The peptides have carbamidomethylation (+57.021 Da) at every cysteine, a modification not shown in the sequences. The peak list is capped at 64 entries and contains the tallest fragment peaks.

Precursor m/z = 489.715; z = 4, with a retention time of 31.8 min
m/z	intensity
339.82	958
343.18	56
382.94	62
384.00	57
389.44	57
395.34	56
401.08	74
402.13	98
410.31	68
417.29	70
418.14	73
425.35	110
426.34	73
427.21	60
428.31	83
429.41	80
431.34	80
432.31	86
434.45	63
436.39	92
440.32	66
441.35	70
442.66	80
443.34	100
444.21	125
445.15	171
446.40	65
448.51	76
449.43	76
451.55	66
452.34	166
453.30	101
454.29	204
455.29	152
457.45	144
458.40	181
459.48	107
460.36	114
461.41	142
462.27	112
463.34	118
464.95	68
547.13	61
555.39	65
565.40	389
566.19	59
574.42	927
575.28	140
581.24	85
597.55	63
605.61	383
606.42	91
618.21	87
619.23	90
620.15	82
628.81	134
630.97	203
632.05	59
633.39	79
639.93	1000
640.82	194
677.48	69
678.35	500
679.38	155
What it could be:
1) HRYPSM(+15.99)EETMPENYR - 75%
2) HRYPSMEETM(+15.99)PENYR - 25%
Same sequence; the site is what is uncertain.
Taxon: Trypanosoma cruzi; Measured neutral mass: 1954.831 Da
Matched peaks under the best match:
339.82  y5++
452.34  y3
565.40  b9-H2O++
574.42  b9++
581.24  y4
639.93  b10++
678.35  y5
679.38  y5 isotope

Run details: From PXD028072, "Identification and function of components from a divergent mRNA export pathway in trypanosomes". Sampled organism(s): Trypanosoma cruzi Dm28c. The sample: strain: Dm28c; genotype: wild type. The protease here was trypsin. The data come from LTQ Orbitrap XL ETD. The fragment scans are low resolution (about ±0.5 m/z).